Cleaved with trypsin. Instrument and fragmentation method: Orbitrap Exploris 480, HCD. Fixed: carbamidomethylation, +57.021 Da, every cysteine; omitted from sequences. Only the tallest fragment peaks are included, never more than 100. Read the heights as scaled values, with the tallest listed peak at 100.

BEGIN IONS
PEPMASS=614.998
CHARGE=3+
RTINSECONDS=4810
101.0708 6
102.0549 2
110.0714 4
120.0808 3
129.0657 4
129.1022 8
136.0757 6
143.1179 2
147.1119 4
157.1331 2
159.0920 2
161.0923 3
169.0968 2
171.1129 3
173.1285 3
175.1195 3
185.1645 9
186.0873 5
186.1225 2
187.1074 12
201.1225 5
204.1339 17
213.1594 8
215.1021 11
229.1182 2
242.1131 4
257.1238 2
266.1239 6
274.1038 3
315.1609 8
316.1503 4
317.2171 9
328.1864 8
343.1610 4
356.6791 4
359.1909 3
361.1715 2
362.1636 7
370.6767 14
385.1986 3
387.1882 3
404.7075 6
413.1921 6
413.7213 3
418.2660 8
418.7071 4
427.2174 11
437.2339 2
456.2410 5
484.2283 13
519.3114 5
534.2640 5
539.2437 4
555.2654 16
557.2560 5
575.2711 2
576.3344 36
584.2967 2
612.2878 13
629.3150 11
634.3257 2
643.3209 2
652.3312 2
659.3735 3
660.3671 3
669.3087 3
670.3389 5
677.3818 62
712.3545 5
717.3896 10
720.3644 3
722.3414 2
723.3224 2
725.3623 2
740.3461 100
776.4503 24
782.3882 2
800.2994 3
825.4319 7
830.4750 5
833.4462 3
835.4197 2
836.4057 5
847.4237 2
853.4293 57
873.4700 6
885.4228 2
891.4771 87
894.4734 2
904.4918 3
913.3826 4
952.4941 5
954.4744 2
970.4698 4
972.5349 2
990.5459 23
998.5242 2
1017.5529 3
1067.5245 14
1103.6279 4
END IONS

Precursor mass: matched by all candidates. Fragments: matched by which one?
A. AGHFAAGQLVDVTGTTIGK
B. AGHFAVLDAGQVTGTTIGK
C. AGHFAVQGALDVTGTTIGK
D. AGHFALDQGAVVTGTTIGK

A - AGHFAAGQLVDVTGTTIGK. Matching b and y ions: 25 for A, 16 for B, 17 for C and 17 for D.

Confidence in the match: confident, 99%
Peak labels: 101.07 a2; 110.07 Imm-H; 120.08 Imm-F; 129.07 b2; 129.10 y1-H2O; 143.12 int(IG-CO); 147.11 y1; 171.11 int(IG); 185.16 int(LV-CO); 186.09 int(GQ); 186.12 y2-H2O; 187.11 y2-NH3; 201.12 y4-NH3++; 204.13 y2; 213.16 int(LV); 215.10 int(VD); 257.12 int(AGQ); 266.12 b3; 316.15 int(DVT); 317.22 y3; 328.19 int(LVD); 359.19 int(VTGT); 361.17 int(TGTT); 362.16 b8-NH3++; 370.68 b8++; 385.20 a4; 413.19 b4; 418.27 y4; 418.71 b9-NH3++; 427.22 b9++; 437.23 y9-H2O++; 456.24 int(QLVD); 484.23 b5; 519.31 y5; 534.26 b11++; 555.27 b6; 576.33 y6; 584.30 a7; 612.29 b7; 634.33 b13++; 659.37 y7-H2O; 677.38 y7; 712.35 a8; 722.34 b8-H2O; 723.32 b8-NH3; 740.35 b8; 776.45 y8; 825.43 a9; 835.42 b9-H2O; 836.41 b9-NH3; 853.43 b9; 873.47 y9-H2O; 891.48 y9; 952.49 b10; 972.53 y10-H2O; 990.55 y10; 1067.52 b11; 1103.63 y11